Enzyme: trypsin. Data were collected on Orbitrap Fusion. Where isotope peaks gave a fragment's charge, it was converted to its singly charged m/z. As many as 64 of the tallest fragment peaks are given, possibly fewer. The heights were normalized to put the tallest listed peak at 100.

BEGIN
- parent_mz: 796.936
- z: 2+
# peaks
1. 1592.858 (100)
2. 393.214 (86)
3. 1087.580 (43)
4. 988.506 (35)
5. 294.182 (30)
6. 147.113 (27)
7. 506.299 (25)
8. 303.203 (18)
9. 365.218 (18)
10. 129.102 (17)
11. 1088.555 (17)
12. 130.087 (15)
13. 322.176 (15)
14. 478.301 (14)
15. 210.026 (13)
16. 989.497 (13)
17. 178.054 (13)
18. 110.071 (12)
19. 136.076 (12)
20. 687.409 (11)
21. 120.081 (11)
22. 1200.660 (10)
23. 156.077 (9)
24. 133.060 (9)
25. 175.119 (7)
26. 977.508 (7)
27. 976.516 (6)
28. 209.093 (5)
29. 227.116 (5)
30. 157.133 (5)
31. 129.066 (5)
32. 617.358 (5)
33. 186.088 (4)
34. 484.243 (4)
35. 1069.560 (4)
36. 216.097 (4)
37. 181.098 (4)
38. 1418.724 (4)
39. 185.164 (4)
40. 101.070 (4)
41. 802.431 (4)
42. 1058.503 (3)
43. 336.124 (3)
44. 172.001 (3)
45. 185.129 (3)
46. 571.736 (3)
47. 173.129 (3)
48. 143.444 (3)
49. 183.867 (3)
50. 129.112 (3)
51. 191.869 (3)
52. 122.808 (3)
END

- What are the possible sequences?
  (-17.03)-QPIAIVGEDRVEGVK
Probability correct: 99%

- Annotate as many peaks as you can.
  immonium Q = 101.07, y_1-H2O+ = 129.10, immonium R = 129.11, y_1-NH3+ = 130.09, y_1+ = 147.11, IA-CO internal = 157.13, a_2+ = 181.10, IA internal = 185.13, b_2+ = 209.09, a_3+ = 294.18, y_3+ = 303.20, b_3+ = 322.18, a_4+ = 365.22, b_4+ = 393.21, a_5+ = 478.30, b_5+ = 506.30, y_6+ = 687.41, y_9+ = 988.51, y_10-H2O+ = 1069.56, y_10+ = 1087.58, y_11+ = 1200.66, prec+ = 1592.86

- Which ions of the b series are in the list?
  b2, b3, b4 and b5.

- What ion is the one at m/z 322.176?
  The identity of the m/z 322.176 peak is b_3+: the first 3 residues (QPI), charge 1+.

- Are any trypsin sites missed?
  No cut occurred after R10, so the count is 1.